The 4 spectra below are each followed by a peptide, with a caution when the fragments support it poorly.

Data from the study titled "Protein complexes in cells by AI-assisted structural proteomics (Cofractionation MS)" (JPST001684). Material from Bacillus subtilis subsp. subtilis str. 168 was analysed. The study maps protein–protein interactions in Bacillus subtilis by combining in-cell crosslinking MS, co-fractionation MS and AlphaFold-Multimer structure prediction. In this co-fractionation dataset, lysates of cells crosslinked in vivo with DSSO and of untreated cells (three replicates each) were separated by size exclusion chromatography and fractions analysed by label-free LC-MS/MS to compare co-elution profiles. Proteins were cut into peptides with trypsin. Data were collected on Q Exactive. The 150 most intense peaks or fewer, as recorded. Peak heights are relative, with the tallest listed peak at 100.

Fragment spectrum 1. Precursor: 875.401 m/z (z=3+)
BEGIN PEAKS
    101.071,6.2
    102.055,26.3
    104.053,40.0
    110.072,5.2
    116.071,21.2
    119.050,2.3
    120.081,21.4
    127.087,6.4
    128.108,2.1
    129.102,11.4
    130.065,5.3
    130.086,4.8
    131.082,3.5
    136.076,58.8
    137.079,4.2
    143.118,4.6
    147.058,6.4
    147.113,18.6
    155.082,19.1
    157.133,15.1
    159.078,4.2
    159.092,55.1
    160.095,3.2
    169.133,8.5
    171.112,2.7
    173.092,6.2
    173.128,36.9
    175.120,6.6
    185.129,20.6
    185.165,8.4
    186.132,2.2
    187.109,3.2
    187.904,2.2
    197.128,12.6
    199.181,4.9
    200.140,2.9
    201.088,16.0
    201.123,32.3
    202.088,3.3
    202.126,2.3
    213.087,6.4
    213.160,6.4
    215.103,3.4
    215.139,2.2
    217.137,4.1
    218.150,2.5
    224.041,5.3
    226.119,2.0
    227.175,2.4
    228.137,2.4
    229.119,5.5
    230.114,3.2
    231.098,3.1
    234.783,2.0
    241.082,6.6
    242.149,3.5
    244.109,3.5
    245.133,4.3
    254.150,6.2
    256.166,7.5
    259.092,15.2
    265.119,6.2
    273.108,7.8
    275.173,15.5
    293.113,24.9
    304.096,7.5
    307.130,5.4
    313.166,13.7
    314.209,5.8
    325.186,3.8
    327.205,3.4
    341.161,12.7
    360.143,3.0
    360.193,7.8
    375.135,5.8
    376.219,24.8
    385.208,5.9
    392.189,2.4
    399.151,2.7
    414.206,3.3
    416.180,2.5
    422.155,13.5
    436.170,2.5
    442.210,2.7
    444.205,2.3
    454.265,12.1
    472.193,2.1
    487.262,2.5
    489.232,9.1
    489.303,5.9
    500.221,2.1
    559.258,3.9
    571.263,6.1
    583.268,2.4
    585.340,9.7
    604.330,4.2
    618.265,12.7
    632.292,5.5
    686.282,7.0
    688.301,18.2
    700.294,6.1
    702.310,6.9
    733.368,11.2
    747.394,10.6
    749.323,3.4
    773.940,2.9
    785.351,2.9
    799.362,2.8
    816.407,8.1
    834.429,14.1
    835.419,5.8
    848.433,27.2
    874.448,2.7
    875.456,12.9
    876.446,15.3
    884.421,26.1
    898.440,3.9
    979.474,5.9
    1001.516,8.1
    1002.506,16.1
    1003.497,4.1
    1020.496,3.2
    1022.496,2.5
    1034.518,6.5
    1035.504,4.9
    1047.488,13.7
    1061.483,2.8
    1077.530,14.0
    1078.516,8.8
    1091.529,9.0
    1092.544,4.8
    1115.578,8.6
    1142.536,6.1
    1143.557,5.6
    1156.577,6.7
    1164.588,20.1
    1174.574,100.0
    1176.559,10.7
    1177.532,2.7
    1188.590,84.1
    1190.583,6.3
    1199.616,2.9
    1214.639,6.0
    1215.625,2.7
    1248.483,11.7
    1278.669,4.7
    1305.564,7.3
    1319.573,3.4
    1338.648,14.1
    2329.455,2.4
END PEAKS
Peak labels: y1 (147.113), y2 (218.150), y3 (275.173), y4 (376.219), y5 (489.303), y6 (604.330), y7 (747.394), y8 (848.433), y9 (1034.518), y10 (1091.529), y11 (1188.590), b2 (185.129), b3 (256.166), b4 (385.208), b5 (559.258), b6 (688.301), b7 (785.351), b8 (884.421), b9 (1047.488), b11 (1305.564), y1-H2O (129.102), y1-NH3 (130.086), y2-H2O (200.140), y2-NH3 (201.123), a2 (157.133), TGA internal (230.114), PGW internal (341.161), TE[+14.0157]D internal (360.143), PVY internal (360.193), AEC[+71.0371] internal (375.135), YEE internal (422.155), PGWT internal (442.210), EPVY internal (489.232), C[+71.0371]EPV internal (500.221), PGWTE[+14.0157]D internal (700.294), PVYEEM internal (749.323), E immonium (102.055), M immonium (104.053), Y immonium (136.076), W immonium (159.092), Y immonium 13C (137.079), W immonium 13C (160.095), b2 13C (186.132), y2-NH3 13C (202.126)
First choice: ALAEC[+71.0371]EPVYEEMPGWTE[+14.0157]DITGAK (prob. 0.25) / ALAEC[+71.0371]EPVYE[+14.0157]EMPGWTEDITGAK (prob. 0.05) / ALAEC[+71.0371]EPVYEE[+14.0157]MPGWTEDITGAK (prob. 0.05) / another sequence or form (prob. 0.65)

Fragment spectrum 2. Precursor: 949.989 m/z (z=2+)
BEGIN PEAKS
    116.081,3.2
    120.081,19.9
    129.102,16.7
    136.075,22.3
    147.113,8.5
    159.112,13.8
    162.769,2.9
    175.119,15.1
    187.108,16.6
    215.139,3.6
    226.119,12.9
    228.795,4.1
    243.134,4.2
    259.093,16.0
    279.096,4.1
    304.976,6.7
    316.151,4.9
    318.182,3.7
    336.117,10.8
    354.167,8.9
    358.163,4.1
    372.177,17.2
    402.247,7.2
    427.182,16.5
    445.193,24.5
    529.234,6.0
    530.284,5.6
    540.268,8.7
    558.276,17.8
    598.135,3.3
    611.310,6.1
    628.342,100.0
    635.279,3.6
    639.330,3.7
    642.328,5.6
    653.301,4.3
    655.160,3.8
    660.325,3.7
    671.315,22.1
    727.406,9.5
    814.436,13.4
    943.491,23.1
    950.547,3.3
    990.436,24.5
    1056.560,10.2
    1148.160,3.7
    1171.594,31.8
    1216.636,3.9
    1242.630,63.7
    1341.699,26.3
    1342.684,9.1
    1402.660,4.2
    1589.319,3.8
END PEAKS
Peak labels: nothing assigned
First choice: no peptide assigned

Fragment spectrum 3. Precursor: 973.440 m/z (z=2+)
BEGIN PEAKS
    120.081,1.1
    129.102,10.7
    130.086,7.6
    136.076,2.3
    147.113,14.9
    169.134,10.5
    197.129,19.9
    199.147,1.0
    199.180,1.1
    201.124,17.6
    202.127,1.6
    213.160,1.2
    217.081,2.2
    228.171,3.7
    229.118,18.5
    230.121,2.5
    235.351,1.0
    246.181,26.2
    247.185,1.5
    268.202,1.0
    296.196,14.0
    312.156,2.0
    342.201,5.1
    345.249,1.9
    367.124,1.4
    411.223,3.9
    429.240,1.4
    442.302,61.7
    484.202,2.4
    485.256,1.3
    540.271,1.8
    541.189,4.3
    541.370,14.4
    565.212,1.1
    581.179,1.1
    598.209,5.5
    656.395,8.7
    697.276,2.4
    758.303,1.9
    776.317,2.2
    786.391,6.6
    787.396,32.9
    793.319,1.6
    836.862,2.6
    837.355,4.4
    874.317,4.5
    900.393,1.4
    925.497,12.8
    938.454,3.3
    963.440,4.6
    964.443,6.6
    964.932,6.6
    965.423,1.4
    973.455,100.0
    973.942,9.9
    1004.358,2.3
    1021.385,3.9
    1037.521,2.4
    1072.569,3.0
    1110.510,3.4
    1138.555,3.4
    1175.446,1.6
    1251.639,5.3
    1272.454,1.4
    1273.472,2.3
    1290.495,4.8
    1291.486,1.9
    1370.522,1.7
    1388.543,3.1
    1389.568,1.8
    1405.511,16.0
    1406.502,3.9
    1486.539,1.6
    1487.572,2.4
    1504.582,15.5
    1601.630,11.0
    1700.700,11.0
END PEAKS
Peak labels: y1 (147.113), y2 (246.181), y3 (345.249), y4 (442.302), y5 (541.370), y6 (656.395), y9 (925.497), y10 (1072.569), b2 (229.118), b3 (342.201), b4 (429.240), b7 (874.317), b8 (1021.385), b10 (1175.446), b11 (1290.495), b12 (1405.511), b13 (1504.582), b14 (1601.630), b15 (1700.700), y1-H2O (129.102), y1-NH3 (130.086), y2-H2O (228.171), b4-H2O (411.223), a2 (201.124), precursor-H2O++ (964.443), precursor-NH3++ (964.932), VP-CO internal (169.134), VP internal (197.129), VPV internal (296.196), DVP internal (312.156), PGDDV internal (484.202), F immonium (120.081), Y immonium (136.076), a2 13C (202.127), b2 13C (230.121), y2 13C (247.185), b12 13C (1406.502)
First choice: DLLSEYDFPGDDVPVVK plus a calcium ion in place of two protons (+37.947 Da), site not determined (prob. 0.90)

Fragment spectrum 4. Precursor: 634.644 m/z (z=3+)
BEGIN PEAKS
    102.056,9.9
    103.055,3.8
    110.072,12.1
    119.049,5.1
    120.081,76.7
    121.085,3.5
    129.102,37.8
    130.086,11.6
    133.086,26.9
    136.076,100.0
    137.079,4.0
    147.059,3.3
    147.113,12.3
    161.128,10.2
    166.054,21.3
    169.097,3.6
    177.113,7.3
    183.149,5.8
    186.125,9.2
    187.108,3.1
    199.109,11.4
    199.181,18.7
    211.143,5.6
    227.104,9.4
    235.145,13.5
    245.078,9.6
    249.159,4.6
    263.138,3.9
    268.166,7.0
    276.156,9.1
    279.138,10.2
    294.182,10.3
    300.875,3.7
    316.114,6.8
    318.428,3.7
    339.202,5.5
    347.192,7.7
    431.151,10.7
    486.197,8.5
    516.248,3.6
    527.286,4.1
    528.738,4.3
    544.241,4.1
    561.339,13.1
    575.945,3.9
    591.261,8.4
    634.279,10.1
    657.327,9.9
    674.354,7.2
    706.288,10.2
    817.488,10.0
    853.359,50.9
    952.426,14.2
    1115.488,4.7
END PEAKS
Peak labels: nothing assigned
First choice: no reliable match